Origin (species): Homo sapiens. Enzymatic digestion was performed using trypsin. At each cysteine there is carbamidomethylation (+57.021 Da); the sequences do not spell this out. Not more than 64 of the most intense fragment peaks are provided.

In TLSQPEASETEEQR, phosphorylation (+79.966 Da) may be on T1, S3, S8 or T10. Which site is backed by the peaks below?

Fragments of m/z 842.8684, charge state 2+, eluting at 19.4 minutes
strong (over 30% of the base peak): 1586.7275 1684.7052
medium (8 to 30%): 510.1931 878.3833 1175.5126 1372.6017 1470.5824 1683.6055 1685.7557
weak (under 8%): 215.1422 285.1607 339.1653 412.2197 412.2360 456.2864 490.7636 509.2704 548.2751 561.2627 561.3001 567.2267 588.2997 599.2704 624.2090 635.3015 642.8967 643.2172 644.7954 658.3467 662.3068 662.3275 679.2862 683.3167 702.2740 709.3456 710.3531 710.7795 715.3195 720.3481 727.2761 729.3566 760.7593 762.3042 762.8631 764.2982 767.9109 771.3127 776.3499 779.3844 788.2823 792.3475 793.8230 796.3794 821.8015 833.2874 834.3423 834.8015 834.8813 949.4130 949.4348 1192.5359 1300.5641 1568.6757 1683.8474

For b2 at 215.1422, y13²⁺ at 792.3475 and y12 at 1470.5824, S3 gives a match and placement on T1 gives none. When tested against b4 at 510.1931, y7 at 878.3833 and y10 at 1175.5126, the placement at S3 holds and the placement at S8 does not. Judged by b4 at 510.1931, y7 at 878.3833 and y10 at 1175.5126, the fit is to S3 and not to T10. Site = S3; peptide = TLS[+79.9663]QPEASETEEQR.

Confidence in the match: 0.90
Fragment assignments: 561.2627 y4, 662.3068 y5, 878.3833 y7, 949.4130 y8, 1175.5126 y10, 1470.5824 y12, 792.3475 y13²⁺, 215.1422 b2, 510.1931 b4, 1372.6017 y12-H3PO4, 727.2761 y12-NH3²⁺, 412.2197 b4-H3PO4, 509.2704 b5-H3PO4, 709.3456 b7-H3PO4, 796.3794 b8-H3PO4, 834.3423 precursor-NH3²⁺, 1684.7052 precursor